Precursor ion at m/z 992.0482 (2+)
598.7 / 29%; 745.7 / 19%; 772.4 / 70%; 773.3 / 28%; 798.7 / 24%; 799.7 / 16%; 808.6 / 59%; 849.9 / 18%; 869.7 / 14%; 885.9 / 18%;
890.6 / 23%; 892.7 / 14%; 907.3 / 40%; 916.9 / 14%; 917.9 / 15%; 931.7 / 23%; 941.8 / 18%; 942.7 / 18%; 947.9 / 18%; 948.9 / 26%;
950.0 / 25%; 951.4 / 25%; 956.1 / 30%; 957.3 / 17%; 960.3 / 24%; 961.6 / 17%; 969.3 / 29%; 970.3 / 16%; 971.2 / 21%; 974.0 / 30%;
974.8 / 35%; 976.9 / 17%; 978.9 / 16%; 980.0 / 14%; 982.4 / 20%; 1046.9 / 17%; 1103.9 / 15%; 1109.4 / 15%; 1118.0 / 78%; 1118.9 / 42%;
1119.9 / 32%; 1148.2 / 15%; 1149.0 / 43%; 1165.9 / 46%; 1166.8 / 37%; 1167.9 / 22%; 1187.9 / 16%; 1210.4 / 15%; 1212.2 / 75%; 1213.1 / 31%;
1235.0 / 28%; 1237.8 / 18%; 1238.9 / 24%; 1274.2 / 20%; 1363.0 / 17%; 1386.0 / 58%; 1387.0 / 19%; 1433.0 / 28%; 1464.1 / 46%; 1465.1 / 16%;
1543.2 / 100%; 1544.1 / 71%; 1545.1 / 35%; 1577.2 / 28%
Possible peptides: {"GLHVITQDSSSLFPLAVAK": "almost certain"}
Mods: none
Calculated mass: 1982.0837 Da
Explained intensity: 18%
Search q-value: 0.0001
Residues the ladder does not order: G1-L2, H3-V4, S9-L12, P14-K19
Peak identities:
y6+ 598.7
y7+ 745.7
y17++ 907.3
y11+ 1119.9
y12+ 1235.0
b12+ 1238.9
y13+ 1363.0
b13+ 1386.0
b13+ 13C 1387.0
y14+ 1464.1
y15+ 1577.2

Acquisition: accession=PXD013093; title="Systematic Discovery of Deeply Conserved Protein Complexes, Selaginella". The sample was taken from Selaginella moellendorffii. The sample: run type: fraction series; material: green tissue; extract: native protein extract, size exclusion chromatography; fraction: SEC fraction 26. The proteins had been digested by trypsin. Mass spectrometer used: Orbitrap Fusion Lumos. Expect fragment mass errors of up to 0.5 m/z.